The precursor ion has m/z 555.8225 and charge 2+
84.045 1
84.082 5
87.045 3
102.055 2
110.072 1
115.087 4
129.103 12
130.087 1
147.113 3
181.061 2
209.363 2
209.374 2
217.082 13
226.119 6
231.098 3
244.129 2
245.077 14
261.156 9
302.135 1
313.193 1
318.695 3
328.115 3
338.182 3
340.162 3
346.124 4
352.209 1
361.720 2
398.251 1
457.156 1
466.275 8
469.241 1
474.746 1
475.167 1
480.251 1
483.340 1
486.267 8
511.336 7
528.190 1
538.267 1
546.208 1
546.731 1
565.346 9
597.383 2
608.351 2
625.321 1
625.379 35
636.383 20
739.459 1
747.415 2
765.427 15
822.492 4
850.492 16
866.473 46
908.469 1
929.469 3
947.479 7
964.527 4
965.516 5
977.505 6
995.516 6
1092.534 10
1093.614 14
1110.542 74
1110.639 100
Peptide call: RIQINPQNK, probability 0.99
Modifications: none
Calculated mass: 1109.6305 Da
Precursor mass error: -0.1 ppm
Explained intensity: 42%
Bond coverage: 6 of 8
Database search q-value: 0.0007
Source protein: Dolichyl-diphosphooligosaccharide--protein glycosyltransferase subunit DAD1 (DAD1, P61803)
Location: 74-82
Organism: Homo sapiens
Observed mass: 1109.630 Da
Peak annotations: precursor (1110.639), b5 (625.379), b7 (850.492), y1-H2O (129.103), y2 (261.156), y4 (486.267), b4 (511.336), Imm-K-NH3 (84.082), a7 (822.492), b8 (964.527), y1 (147.113), y2-NH3 (244.129), b5-NH3 (608.351), b6(2+) (361.720), a5 (597.383), a4 (483.340), b3 (398.251), b5(2+) (313.193), y4-NH3 (469.241), y1-NH3 (130.087), Imm-Q-NH3 (84.045)
Probably mixed in: DETEAVKRY [z=2] - b2 (245.077), y2 (338.182), b3 (346.124), y3 (466.275), b4 (475.167), b5 (546.208), y4 (565.346), y5 (636.383), y6 (765.427), y7 (866.473), b8 (929.469), y8 (995.516)

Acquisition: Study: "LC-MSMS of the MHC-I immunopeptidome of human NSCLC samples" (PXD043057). Organism(s): Homo sapiens. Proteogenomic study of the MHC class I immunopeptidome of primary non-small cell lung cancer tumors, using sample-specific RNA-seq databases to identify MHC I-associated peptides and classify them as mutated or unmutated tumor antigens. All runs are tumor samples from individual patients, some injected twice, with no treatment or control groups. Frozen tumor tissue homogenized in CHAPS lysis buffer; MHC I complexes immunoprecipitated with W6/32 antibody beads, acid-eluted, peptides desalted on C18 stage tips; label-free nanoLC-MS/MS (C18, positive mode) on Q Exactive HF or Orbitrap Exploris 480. Sample details: material: lung tumor tissue; clinical group: non-small cell lung carcinoma; extract: MHC class I immunoprecipitation (W6/32), eluted peptides. The peptides were measured without protease digestion.